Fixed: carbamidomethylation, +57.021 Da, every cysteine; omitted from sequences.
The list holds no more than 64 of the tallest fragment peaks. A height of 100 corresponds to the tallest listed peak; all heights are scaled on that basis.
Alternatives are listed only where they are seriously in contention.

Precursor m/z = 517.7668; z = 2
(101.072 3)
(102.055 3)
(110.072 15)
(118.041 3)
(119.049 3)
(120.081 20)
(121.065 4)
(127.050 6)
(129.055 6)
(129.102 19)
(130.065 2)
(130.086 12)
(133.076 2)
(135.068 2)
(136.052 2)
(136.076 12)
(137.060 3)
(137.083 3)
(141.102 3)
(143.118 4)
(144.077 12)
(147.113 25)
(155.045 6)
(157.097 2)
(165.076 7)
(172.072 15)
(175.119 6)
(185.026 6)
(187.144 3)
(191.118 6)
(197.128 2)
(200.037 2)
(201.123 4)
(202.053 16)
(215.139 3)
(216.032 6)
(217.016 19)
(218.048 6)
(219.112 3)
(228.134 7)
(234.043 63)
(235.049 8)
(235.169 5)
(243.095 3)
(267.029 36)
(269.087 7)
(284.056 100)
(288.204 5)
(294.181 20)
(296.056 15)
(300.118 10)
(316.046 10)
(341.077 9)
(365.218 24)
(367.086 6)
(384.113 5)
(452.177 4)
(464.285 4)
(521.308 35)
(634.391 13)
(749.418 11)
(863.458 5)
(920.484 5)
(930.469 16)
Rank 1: NGNDLGVAFK
Confidence: firm, 99%
Modifications: none | Molecular formula: C45H71N13O15 | Error: -0.2 ppm | Bonds covered: 9 of 9 | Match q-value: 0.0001 | Protein match: Heterogeneous nuclear ribonucleoprotein U (hnrnpub, Q5RHQ7) | Protein's organism: Danio rerio | Residues the ladder does not order: none
Fragment ions:
(101.072 3) unknown
(102.055 3) unknown
(110.072 15) unknown
(118.041 3) unknown
(119.049 3) unknown
(120.081 20) immonium F
(121.065 4) unknown
(127.050 6) unknown
(129.055 6) unknown
(129.102 19) y1-H2O
(130.065 2) unknown
(130.086 12) y1-NH3
(133.076 2) unknown
(135.068 2) unknown
(136.052 2) unknown
(136.076 12) unknown
(137.060 3) unknown
(137.083 3) unknown
(141.102 3) unknown
(143.118 4) unknown
(144.077 12) a2
(147.113 25) y1
(155.045 6) b2-NH3
(157.097 2) unknown
(165.076 7) unknown
(172.072 15) b2
(175.119 6) unknown
(185.026 6) unknown
(187.144 3) unknown
(191.118 6) unknown
(197.128 2) unknown
(200.037 2) unknown
(201.123 4) unknown
(202.053 16) unknown
(215.139 3) unknown
(216.032 6) unknown
(217.016 19) unknown
(218.048 6) unknown
(219.112 3) unknown
(228.134 7) internal-GVA
(234.043 63) unknown
(235.049 8) unknown
(235.169 5) unknown
(243.095 3) unknown
(267.029 36) unknown
(269.087 7) b3-NH3
(284.056 100) unknown
(288.204 5) unknown
(294.181 20) y2
(296.056 15) unknown
(300.118 10) unknown
(316.046 10) unknown
(341.077 9) unknown
(365.218 24) y3
(367.086 6) unknown
(384.113 5) b4-NH3
(452.177 4) unknown
(464.285 4) y4
(521.308 35) y5
(634.391 13) y6
(749.418 11) y7
(863.458 5) y8
(920.484 5) y9
(930.469 16) unknown

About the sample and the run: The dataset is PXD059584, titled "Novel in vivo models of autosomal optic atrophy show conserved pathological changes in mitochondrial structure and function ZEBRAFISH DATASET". This one is from Danio rerio. Experimental condition: material: larval heads. Proteolytic enzyme: trypsin. The instrument in this experiment was Q Exactive. Fragments with a clear isotope pattern were recalculated as singly charged ions.